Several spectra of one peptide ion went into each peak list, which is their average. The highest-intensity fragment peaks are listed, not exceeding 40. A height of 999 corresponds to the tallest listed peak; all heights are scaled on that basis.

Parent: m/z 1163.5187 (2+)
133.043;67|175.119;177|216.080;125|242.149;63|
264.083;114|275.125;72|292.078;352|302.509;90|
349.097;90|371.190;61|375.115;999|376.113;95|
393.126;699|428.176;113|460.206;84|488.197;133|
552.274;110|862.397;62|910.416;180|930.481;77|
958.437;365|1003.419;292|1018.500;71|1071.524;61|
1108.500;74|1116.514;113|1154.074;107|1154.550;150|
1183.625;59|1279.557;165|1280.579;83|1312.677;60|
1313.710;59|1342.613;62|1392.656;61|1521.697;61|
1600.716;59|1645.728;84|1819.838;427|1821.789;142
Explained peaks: a1 = 133.043 | y1 = 175.119 | internal QL = 242.149 | a2 = 264.083 | b2 = 292.078 | y3-H2O = 371.190 | b3-H2O = 375.115 | b3-H2O iso1 = 376.113 | b3 = 393.126 | internal PSDQ = 428.176 | b4-H2O = 488.197 | y4 = 552.274 | y14 2+ = 862.397 | y16-H2O 2+ = 958.437 | parent-H2O 2+ = 1154.550 | y10 = 1280.579 | y12 = 1521.697
Best candidate: C(cam)MTIPSDQLYLPGHD(mmts)YVDR
Posterior probability: 90%
Alternatives: -
Share of listed intensity explained: 59%; Backbone bonds with an ion: 7 of 18; Source protein: Fructose-bisphosphate aldolase class 1 (fbaB, P0A991); Organism: Escherichia coli; Residues the ladder does not order: C1-M2, I4-P5, S6-D7, Q8-L9, Y10-D15, Y16-D18

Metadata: The sample under study is from Escherichia coli. Peptide fragmentation: HCD.